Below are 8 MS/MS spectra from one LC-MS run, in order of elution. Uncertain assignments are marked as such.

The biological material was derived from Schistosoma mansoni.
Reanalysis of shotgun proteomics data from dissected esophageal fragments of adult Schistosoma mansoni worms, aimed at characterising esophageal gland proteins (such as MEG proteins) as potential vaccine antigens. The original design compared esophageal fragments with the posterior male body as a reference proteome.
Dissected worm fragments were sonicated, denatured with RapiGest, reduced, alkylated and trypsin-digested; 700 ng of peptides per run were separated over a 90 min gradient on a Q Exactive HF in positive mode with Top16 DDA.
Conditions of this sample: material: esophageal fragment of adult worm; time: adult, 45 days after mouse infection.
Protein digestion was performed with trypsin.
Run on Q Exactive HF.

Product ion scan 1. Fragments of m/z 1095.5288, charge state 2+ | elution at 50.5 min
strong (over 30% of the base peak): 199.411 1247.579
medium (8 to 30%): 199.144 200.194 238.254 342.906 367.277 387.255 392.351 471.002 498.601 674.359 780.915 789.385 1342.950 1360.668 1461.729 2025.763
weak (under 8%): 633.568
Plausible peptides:
- VVENGTETITEEVDGQVTNR (90%)
Cleavages seen: 6 of 19
Peak labels:
- b2, 199.144
- y6, 674.359
- y7, 789.385
- y11, 1247.579
- y12, 1360.668
- y13, 1461.729

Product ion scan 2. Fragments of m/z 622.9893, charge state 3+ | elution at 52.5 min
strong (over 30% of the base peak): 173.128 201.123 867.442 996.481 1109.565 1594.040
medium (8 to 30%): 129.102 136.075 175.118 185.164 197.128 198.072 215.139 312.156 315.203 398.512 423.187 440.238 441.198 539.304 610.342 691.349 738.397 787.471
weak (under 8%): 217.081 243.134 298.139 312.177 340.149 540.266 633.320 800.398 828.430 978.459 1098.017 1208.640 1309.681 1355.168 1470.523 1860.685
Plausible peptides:
- TVELDTVLEEQAVQHR (99%)
Cleavages seen: 12 of 15
Peak labels:
- a2, 173.128
- y1, 175.118
- b2, 201.123
- internal-EL-CO, 215.139
- internal-DT, 217.081
- internal-EL, 243.134
- b3-H2O, 312.156
- y2, 312.177
- y3, 440.238
- y4, 539.304
- b5-H2O, 540.266
- y5, 610.342
- y6, 738.397
- y7, 867.442
- y8, 996.481
- y9, 1109.565
- y10, 1208.640
- y11, 1309.681

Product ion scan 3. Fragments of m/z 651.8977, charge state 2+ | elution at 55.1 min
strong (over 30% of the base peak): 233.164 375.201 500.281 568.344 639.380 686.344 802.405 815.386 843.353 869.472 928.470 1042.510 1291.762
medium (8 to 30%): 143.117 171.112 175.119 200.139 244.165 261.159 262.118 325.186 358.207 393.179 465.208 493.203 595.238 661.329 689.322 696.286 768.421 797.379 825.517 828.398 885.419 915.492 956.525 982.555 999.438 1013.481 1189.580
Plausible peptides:
- HVQLPQGILGIK (60%)
- other (40%)
Peak labels:
- y8, 825.517
Probably mixed in: VAPEEHPVLLTEAPLNPK, 3+, precursor 652.02. Ions: b2 171.112, y2 244.165, y3 358.207, y5 568.344, y6 639.380, y7 768.421, y8 869.472, y9 982.555, y12 1291.762

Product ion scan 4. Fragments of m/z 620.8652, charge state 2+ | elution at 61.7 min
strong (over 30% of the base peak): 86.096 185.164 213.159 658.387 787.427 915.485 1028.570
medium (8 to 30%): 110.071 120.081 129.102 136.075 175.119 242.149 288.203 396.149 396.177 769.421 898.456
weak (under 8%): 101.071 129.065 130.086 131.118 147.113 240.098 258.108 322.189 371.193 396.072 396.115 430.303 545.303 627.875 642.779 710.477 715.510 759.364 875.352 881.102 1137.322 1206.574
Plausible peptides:
- LVLQELQELR (99%)
Cleavages seen: 7 of 9
Peak labels:
- immonium L/I, 86.096
- immonium Q, 101.071
- y1, 175.119
- a2, 185.164
- b2, 213.159
- internal-QE-H2O, 240.098
- internal-LQ, 242.149
- internal-QE, 258.108
- y2, 288.203
- internal-LQE, 371.193
- y4, 545.303
- y5, 658.387
- y6-H2O, 769.421
- y6, 787.427
- y7-NH3, 898.456
- y7, 915.485
- y8, 1028.570

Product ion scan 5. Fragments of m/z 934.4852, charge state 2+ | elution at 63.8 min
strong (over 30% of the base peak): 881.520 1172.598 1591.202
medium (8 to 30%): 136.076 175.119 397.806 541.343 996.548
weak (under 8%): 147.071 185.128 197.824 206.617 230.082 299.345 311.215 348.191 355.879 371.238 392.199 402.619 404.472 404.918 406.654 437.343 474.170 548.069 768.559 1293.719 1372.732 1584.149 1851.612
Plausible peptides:
- AIYYM[Oxidation]TLDPSGVPVGLR (90%)
Cleavages seen: 6 of 16
Peak labels:
- immonium Y, 136.076
- y1, 175.119
- b2, 185.128
- b3, 348.191
- internal-YYM[Oxidation], 474.170
- y5, 541.343
- y9, 881.520
- y10, 996.548
- y13-CH4SO, 1293.719

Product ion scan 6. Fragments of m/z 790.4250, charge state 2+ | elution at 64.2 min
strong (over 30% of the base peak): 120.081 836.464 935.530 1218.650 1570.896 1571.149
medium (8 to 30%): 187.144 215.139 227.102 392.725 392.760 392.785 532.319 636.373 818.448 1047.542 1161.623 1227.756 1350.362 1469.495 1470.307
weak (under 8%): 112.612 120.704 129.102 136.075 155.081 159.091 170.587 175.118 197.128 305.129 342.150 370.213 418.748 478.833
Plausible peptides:
- ITFGPEVGTYIINR (90%)
Cleavages seen: 6 of 13
Peak labels:
- immonium F, 120.081
- immonium Y, 136.075
- internal-GP, 155.081
- y1, 175.118
- a2, 187.144
- b2-H2O, 197.128
- b2, 215.139
- internal-PE, 227.102
- y7-H2O, 818.448
- y7, 836.464
- y8, 935.530
- y9-NH3, 1047.542
- y10, 1161.623
- y11, 1218.650

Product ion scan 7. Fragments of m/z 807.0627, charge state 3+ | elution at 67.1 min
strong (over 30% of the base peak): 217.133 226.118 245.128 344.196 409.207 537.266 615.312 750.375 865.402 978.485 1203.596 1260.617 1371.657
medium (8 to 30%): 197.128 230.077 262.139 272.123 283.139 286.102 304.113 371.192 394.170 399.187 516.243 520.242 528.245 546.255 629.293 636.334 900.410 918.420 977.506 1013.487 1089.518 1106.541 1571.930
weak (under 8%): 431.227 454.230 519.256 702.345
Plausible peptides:
- VGDPFVSDTIQGPQIDNVQFDK (99%)
Cleavages seen: 15 of 21
Peak labels:
- internal-PF-CO, 217.133
- internal-PQ, 226.118
- internal-DN, 230.077
- internal-PF, 245.128
- y2, 262.139
- b3, 272.123
- internal-QGP, 283.139
- internal-SDT-H2O, 286.102
- internal-SDT, 304.113
- internal-PFV, 344.196
- y3, 409.207
- internal-PFVS, 431.227
- internal-PQID, 454.230
- b5, 516.243
- y4-H2O, 519.256
- y4-NH3, 520.242
- y4, 537.266
- internal-PFVSD, 546.255
- b6, 615.312
- y5, 636.334
- b7, 702.345
- y6, 750.375
- y7, 865.402
- b9-H2O, 900.410
- b9, 918.420
- y8, 978.485
- b10-H2O, 1013.487
- y9-NH3, 1089.518
- y9, 1106.541
- y10, 1203.596
- y11, 1260.617
- y12-NH3, 1371.657

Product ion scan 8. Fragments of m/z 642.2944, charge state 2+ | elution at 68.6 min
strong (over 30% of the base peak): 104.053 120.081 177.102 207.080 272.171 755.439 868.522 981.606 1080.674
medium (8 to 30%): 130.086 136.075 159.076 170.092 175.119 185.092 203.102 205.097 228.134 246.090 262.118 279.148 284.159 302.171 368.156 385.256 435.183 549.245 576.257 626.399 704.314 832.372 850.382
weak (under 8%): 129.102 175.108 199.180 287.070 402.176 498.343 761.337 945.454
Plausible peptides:
- GFGFGQGAGALNMG (90%)
Cleavages seen: 4 of 13
Peak labels:
- immonium M, 104.053
- immonium F, 120.081
- a2, 177.102
- b2, 205.097
- y2, 207.080
- b3, 262.118
- b6-H2O, 576.257
- b8-H2O, 704.314
- b9-H2O, 761.337
- b10-H2O, 832.372
- b10, 850.382
- b11-H2O, 945.454
Probably mixed in: TTVLLEQLIPR, 2+, precursor 641.89. Ions: y1 175.119, b2 203.102, y2 272.171, b3 302.171, y3 385.256, y4 498.343, y5 626.399, y6 755.439, y7 868.522, y8 981.606, y9 1080.674